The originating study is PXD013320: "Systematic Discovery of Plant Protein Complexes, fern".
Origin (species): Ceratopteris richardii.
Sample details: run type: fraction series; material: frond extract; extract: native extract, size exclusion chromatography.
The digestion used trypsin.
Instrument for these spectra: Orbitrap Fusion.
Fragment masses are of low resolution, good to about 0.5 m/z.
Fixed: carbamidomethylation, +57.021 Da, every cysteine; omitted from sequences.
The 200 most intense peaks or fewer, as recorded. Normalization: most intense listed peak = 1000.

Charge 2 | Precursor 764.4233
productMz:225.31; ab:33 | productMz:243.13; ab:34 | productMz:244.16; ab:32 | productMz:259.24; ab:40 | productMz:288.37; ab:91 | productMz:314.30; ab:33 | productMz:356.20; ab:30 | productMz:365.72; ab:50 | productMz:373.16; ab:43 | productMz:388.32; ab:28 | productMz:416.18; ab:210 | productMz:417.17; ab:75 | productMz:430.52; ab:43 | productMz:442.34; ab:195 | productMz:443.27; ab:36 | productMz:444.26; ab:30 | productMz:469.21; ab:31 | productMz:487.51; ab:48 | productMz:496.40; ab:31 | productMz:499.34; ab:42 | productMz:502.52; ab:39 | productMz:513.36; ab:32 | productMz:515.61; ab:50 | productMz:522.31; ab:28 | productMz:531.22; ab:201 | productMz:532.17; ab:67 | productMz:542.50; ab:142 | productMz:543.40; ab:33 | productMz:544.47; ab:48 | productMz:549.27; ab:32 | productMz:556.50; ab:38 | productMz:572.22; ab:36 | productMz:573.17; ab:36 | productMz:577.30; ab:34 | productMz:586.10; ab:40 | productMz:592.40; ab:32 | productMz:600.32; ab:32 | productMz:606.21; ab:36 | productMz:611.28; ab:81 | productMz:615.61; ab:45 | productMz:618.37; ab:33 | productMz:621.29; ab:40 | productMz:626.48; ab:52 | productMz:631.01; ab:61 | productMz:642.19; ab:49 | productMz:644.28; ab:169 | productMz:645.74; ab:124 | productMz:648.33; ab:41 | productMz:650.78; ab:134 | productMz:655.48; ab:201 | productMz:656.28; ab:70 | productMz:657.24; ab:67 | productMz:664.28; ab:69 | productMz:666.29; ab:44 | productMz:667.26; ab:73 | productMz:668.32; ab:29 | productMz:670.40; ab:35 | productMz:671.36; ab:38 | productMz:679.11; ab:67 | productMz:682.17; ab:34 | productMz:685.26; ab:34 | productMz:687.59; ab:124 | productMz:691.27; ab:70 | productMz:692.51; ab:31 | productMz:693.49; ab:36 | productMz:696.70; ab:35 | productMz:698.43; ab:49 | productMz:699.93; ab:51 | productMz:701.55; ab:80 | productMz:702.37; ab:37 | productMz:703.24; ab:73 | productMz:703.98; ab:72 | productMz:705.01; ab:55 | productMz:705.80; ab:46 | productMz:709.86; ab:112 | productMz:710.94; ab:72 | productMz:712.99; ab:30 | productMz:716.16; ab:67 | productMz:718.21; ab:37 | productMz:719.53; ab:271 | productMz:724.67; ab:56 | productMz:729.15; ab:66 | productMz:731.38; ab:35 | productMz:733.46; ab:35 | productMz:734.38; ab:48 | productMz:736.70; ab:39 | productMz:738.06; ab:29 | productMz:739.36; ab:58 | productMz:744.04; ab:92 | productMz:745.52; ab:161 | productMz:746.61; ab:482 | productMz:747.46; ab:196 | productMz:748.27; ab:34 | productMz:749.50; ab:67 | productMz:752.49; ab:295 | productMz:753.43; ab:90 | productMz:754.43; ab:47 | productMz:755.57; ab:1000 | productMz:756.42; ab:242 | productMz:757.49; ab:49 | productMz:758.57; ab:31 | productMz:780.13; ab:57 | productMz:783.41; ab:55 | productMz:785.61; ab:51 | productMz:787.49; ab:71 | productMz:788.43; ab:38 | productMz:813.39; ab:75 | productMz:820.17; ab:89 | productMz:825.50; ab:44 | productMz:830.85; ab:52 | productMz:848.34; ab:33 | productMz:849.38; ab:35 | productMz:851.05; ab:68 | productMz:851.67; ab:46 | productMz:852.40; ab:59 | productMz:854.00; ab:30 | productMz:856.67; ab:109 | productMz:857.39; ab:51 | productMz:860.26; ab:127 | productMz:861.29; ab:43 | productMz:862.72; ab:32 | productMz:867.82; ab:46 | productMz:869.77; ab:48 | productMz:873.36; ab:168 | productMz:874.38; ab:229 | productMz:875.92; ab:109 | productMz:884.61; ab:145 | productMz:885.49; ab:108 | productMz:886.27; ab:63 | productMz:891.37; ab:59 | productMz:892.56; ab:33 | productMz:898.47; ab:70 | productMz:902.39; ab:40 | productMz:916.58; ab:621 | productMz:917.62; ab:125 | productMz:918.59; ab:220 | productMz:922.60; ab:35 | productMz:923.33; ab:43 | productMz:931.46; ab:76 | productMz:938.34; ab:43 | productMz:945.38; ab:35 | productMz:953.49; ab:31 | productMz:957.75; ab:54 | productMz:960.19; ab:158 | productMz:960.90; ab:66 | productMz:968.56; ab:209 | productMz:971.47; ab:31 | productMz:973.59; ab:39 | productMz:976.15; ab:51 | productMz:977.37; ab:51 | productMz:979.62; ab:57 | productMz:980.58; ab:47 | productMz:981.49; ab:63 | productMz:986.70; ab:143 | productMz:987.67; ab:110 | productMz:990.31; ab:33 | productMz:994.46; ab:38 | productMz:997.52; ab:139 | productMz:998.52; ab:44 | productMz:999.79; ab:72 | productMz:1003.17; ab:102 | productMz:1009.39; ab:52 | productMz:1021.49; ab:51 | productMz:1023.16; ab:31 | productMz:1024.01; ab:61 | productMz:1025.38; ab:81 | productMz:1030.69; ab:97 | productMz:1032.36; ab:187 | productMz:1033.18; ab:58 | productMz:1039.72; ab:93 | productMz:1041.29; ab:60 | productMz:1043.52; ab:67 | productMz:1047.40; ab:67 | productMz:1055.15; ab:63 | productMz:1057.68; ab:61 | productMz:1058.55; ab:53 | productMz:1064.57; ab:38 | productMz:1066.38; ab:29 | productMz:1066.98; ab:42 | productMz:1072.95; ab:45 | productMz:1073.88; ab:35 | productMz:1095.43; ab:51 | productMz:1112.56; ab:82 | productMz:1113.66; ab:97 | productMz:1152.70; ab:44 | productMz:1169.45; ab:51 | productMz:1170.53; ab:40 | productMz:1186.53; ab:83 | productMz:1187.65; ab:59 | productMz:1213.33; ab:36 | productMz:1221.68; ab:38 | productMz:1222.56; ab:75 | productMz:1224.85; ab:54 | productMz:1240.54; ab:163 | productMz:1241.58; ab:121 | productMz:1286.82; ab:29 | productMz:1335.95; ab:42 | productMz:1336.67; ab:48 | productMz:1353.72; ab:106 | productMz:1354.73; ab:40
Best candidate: DLIEALQTLDGALR (99%)
Mods: none
Chemical formula: C66H114N18O23
Calculated monoisotopic mass: 1526.8304 Da
Cleavages seen: 9 of 13
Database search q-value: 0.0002
Protein match: glutathione transferase (KP509_20G007100, A0A8T2SFS0)
Residues: 131-144
Measured neutral mass: 1526.832 Da
What each peak is:
755.57 prec-H2O^2
416.18 y(4)
968.56 y(9)-H2O
655.48 b(6)
531.22 y(5)
644.28 y(6)
873.36 y(8)
1240.54 b(12)
745.52 y(7)
884.61 b(8)
986.70 y(9)
997.52 b(9)
1241.58 b(12) isotope
987.67 y(9) isotope
1353.72 b(13)
288.37 y(2)
1186.53 y(11)
1112.56 b(10)
417.17 y(4) isotope
1222.56 b(12)-H2O
532.17 y(5) isotope
1187.65 y(11) isotope
783.41 b(7)
998.52 b(9) isotope
1354.73 b(13) isotope